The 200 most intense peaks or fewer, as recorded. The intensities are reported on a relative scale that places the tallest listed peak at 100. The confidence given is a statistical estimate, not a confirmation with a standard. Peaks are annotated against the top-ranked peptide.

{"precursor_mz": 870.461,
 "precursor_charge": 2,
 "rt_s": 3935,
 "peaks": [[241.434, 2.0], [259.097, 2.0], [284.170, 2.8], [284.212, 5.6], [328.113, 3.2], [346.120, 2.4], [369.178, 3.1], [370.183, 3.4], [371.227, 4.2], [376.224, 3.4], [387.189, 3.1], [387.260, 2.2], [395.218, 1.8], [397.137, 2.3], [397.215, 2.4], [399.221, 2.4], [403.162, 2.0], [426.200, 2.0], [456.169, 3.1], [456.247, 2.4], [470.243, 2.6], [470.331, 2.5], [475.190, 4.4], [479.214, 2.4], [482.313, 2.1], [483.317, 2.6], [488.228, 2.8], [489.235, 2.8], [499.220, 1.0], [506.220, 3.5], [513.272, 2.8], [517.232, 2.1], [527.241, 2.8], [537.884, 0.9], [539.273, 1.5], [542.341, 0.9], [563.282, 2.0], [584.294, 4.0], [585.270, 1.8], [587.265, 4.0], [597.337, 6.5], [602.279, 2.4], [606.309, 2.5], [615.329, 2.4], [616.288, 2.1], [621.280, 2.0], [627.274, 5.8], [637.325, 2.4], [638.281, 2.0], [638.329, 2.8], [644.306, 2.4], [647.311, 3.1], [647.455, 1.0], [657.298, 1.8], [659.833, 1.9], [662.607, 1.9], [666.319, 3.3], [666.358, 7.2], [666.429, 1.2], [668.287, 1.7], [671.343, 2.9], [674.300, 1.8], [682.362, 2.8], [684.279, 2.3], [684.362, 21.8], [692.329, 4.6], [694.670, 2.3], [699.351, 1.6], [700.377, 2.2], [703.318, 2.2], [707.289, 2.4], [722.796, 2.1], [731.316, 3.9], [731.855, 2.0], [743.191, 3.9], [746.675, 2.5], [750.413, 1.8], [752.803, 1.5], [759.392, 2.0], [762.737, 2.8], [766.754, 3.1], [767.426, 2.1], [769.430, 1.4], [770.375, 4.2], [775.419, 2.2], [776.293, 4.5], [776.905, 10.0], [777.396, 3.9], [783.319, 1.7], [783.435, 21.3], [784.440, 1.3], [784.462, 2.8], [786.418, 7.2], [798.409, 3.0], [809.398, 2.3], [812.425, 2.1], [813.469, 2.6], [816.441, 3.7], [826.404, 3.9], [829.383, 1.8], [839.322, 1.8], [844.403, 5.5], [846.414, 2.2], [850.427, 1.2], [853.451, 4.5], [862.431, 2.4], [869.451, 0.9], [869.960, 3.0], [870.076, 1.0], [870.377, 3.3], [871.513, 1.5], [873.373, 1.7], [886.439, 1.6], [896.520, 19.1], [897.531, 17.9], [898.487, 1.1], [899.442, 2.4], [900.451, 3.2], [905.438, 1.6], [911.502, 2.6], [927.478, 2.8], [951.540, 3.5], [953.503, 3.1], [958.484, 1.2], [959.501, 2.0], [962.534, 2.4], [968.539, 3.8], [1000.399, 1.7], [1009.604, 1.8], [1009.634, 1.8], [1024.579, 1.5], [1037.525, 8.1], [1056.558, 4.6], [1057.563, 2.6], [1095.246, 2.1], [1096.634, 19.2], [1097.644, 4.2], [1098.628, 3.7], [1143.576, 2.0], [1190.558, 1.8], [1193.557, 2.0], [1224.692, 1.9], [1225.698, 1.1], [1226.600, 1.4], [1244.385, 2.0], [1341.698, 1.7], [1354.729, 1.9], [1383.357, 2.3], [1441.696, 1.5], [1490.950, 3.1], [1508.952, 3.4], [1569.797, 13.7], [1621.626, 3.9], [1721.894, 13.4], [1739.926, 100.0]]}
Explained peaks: y2+ at 284.170, b4-H2O+ at 369.178, b4+ at 387.189, y4+ at 482.313, y5+ at 597.337, b6-NH3+ at 627.274, y6-H2O+ at 666.358, y6+ at 684.362, b7+ at 731.316, y14-NH3++ at 776.905, y7+ at 783.435, y7+ M+1 at 784.440, b8-H2O+ at 826.404, b8+ at 844.403, y8+ at 896.520, y9+ at 1009.604, b10+ at 1056.558, b10+ M+1 at 1057.563, y10+ at 1096.634, y10+ M+1 at 1097.644, b11+ at 1143.576, y11+ at 1224.692, y11+ M+1 at 1225.698, y14+ at 1569.797
Best candidate: GISEEQSLLVSDVVHK - 99%
Mods: none
Elemental formula: C75H126N20O27
Calculated monoisotopic mass: 1738.9101 Da
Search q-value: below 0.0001
Precursor neutral mass: 1738.907 Da

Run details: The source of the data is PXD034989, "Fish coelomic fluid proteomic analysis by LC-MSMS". Proteins were proteolysed with trypsin. Mass spectrometer used: timsTOF Pro.